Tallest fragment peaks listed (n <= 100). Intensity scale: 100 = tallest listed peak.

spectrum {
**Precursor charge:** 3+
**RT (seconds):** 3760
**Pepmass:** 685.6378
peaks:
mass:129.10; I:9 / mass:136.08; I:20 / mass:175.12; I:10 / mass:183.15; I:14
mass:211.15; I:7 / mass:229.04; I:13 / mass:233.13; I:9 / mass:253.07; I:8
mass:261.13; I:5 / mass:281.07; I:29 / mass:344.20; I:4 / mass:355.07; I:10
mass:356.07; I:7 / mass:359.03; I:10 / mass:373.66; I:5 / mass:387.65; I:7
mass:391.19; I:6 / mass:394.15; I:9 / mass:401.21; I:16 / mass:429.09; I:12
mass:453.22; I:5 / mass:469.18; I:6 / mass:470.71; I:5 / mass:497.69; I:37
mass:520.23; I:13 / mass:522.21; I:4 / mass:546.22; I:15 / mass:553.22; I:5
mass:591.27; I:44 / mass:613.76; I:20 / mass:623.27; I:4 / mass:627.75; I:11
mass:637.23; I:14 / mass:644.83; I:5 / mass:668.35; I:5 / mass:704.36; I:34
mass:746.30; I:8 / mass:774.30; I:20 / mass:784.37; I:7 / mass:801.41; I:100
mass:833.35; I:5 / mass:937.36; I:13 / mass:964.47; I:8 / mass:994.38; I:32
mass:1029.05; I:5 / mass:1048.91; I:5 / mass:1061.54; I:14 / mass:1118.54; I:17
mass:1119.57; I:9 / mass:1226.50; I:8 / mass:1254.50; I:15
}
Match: C[+39.9949]HLQDHYGPYPLAESER
Reliability: leaning, 75%
Precursor neutral mass: 2053.892 Da
Fragment matches: y_7 at 801.41; y_5 at 591.27; b_8^2+ at 497.69; y_6 at 704.36; b_8 at 994.38; b_2 at 281.07; imm Y at 136.08; b_6 at 774.30; y_10 at 1118.54; y_7^2+ at 401.21; b_9^2+ at 546.22; b_10 at 1254.50; PL-CO internal at 183.15; b_5 at 637.23; y_9 at 1061.54; y_4 at 520.23; b_7 at 937.36; b_10^2+ at 627.75; y_1 at 175.12; b_3 at 394.15; a_2 at 253.07; y_8 at 964.47; a_6 at 746.30; a_10 at 1226.50; b_6^2+ at 387.65; PL internal at 211.15; y_7-NH3 at 784.37; b_7^2+ at 469.18; y_3 at 391.19; b_4 at 522.21

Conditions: Source organism: Homo sapiens. Sample details: material: frontal cortex; clinical group: Alzheimer's disease. enzyme=trypsin. MS/MS on Orbitrap Eclipse, fragmentation by HCD.